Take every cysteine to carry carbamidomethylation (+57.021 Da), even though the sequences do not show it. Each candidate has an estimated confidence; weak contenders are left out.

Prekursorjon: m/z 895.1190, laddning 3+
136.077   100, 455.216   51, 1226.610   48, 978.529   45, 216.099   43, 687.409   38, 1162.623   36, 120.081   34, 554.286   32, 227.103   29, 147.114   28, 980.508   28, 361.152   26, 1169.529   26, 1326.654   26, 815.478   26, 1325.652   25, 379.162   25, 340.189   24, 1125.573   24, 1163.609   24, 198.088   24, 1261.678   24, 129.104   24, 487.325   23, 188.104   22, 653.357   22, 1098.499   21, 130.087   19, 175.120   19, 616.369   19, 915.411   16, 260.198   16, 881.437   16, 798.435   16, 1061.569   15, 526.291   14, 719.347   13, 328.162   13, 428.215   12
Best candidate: NTYPELDVVGGNVVTM[Oxidation]YQAENLIK (0.99)
Modified residues: oxidation on M16
Chemical formula: C118H187N29O40S
Precursor error: +5.2 ppm
Explained intensity: 77%
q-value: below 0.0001
Measured neutral mass: 2682.335 Da
Order not shown by the fragments: N1-T2, P4-V14, N21-L22
Labelled peaks: 129.104 is y1-H2O; 130.087 is y1-NH3; 136.077 is immonium Y; 147.114 is y1; 188.104 is a2; 198.088 is b2-H2O; 216.099 is b2; 227.103 is int PE; 260.198 is y2; 328.162 is int VGGN; 340.189 is int PEL; 361.152 is b3-H2O; 379.162 is b3; 428.215 is int AENL; 455.216 is int PELD; 487.325 is y4; 554.286 is y9-H2O++; 616.369 is y5; 653.357 is int PELDVV; 687.409 is y6; 798.435 is y7-NH3; 815.478 is y7; 915.411 is b8-NH3; 978.529 is y8; 1061.569 is y9-CH4SO; 1125.573 is y9; 1162.623 is y10-CH4SO; 1226.610 is y10; 1261.678 is y11-CH4SO

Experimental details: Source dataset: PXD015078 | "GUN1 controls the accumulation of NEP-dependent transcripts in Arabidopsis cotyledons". The biological source of the sample is Arabidopsis thaliana. Soluble proteins from ground 6 DAS seedlings in HEPES buffer, short SDS-PAGE, in-gel trypsin digestion; nanoLC on a 40 cm C18 column, 60 min gradient, Q Exactive HF DDA (top 30). The sample: strain: Col-0; genotype: wild type; material: seedlings (cotyledons); treatment: none (no lincomycin); time: 6 days after sowing; extract: soluble protein fraction. Proteins were subjected to digestion with trypsin.